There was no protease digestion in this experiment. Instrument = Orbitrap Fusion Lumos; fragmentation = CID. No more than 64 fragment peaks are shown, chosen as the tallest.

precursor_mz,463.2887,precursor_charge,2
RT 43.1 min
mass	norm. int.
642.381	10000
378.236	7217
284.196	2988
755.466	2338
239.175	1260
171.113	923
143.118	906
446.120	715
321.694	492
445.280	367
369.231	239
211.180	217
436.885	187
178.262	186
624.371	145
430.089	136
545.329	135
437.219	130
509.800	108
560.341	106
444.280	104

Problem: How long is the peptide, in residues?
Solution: A total of 9 residues.

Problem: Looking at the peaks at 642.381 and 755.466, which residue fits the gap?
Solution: The peaks are 113.085 apart, matching leucine or isoleucine (L/I) with residue mass 113.084.

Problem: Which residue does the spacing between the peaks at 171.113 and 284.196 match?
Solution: A gap of 113.083 fits leucine or isoleucine (L/I), residue mass 113.084.

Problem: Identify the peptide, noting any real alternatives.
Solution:
1. AVLPTPVTK - near certain, 99%

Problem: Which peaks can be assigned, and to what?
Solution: [(444.280, "y4"), (545.329, "y5 +T"), (642.381, "y6 +P"), (321.694, "y6 2+"), (755.466, "y7 +L"), (378.236, "y7 2+"), (171.113, "b2 +AV"), (284.196, "b3 +L"), (624.371, "y6-H2O"), (369.231, "y7-H2O 2+"), (143.118, "a2")]

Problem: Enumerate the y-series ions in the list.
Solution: y4, y5, y6 and y7.

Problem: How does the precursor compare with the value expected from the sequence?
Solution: Using the theoretical m/z of 463.2895, one obtains an error of -1.7 ppm.